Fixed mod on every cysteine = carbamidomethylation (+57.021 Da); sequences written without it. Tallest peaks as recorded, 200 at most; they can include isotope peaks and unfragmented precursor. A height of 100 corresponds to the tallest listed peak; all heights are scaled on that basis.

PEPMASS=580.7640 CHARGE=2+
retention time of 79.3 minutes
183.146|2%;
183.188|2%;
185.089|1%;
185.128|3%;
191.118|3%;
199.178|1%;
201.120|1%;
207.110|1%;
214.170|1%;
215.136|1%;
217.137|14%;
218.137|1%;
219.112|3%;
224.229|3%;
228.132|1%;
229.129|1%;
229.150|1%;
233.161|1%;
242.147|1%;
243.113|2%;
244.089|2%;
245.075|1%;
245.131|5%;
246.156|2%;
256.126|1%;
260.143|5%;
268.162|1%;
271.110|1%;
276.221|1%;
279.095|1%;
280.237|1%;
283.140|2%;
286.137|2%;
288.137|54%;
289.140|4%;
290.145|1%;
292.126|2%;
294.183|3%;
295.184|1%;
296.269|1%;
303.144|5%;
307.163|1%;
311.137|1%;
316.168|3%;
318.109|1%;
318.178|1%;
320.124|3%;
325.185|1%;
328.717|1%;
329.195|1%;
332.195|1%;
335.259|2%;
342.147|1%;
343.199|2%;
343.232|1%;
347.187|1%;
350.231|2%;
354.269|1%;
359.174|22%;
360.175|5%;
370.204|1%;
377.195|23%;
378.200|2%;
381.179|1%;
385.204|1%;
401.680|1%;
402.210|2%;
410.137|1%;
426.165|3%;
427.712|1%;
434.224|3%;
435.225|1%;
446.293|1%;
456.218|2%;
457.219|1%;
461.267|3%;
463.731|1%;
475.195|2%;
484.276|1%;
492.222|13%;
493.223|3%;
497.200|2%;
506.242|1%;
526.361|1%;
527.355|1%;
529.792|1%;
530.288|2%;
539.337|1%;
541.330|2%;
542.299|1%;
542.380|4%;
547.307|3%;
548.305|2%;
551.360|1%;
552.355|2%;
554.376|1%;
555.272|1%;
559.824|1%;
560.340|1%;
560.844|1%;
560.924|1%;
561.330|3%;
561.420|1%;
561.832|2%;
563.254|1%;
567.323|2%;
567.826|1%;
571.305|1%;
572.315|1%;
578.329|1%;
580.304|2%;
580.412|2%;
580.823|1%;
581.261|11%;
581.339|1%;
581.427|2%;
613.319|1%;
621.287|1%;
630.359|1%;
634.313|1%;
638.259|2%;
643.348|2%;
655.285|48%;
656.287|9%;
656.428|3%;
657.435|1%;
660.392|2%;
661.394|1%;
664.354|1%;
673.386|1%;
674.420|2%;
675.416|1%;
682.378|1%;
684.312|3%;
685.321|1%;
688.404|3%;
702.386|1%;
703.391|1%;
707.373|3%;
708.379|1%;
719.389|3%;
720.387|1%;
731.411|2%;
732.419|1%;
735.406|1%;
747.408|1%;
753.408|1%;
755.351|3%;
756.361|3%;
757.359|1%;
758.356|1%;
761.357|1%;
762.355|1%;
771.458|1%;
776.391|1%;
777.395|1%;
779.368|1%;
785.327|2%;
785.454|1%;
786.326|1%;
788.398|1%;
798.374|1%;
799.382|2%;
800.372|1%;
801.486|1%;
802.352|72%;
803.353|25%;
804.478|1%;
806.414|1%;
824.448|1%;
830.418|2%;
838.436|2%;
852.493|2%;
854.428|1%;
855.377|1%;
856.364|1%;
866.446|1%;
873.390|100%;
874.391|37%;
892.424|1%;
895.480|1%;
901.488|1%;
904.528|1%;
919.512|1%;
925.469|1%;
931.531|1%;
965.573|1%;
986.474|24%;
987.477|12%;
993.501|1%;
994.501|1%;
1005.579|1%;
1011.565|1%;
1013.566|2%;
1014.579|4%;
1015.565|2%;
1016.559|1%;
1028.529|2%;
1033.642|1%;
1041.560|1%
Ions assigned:
internal IA: 185.128
internal AF-CO: 191.118
internal AF: 219.112
y2-NH3: 229.129
y2: 246.156
a2: 260.143
internal YD: 279.095
b2: 288.137
b2 isotope: 289.140
b2 2nd isotope: 290.145
internal FY: 311.137
internal DMA: 318.109
internal IAF: 332.195
b3: 359.174
b3 isotope: 360.175
y3: 377.195
y3 isotope: 378.200
y6++: 401.680
internal YDM: 410.137
internal FYD: 426.165
y4-NH3: 475.195
y4: 492.222
y4 isotope: 493.223
internal AFYD: 497.200
b4: 506.242
y5-NH3: 638.259
y5: 655.285
y5 isotope: 656.287
y6-NH3: 785.327
y6-NH3 isotope: 786.326
y6: 802.352
y6 isotope: 803.353
y7-H2O: 855.377
y7-NH3: 856.364
y7: 873.390
y7 isotope: 874.391
y8: 986.474
y8 isotope: 987.477
Peptide: [+43.0058]-MIAFYDMAR
P(correct): 0.99
Could also be: none
Elemental formula: C51H77N13O14S2; Theoretical neutral mass: 1159.5154 Da; Backbone bonds with an ion: 7 of 8; Source protein: V-type proton ATPase catalytic subunit A (ATP6V1A, P38606); Location: 544-552; Observed mass: 1159.513 Da; Residues whose order the peaks leave open: A8-R9

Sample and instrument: The analysed material came from Homo sapiens. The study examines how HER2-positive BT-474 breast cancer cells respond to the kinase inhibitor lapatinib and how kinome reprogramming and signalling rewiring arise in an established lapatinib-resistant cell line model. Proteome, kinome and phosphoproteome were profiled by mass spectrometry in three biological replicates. Sample details: strain: BT-474; material: cultured breast cancer cells; extract: full proteome, hydrophilic strong anion exchange fractionation; fraction: 14. Fragmentation was done with HCD.